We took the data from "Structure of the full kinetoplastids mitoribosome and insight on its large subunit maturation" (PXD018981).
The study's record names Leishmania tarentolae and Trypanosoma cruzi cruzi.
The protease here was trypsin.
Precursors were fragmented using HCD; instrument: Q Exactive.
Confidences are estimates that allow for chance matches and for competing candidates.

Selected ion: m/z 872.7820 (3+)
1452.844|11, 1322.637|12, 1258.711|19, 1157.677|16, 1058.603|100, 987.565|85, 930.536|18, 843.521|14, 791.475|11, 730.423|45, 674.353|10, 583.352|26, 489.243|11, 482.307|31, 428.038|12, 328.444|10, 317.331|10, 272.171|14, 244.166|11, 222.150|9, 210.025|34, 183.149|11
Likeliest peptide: KATDSRGDSPVDETVAGSLFTPLPR
How sure: highly likely, 90%
Modified residues: none; Mass error: +1.9 ppm; Matched intensity: 71%; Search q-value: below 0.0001; Source protein: Uncharacterized protein (LtaPh_3309100, A0A640KQB8); Species: Leishmania tarentolae; Residues the ladder does not order: K1-E13, P22-L23, P24-R25
Labelled peaks:
| m/z | ion |
|---|---|
| 272.171 | y2 |
| 482.307 | y4 |
| 583.352 | y5 |
| 730.423 | y6 |
| 843.521 | y7 |
| 930.536 | y8 |
| 987.565 | y9 |
| 1058.603 | y10 |
| 1157.677 | y11 |
| 1258.711 | y12 |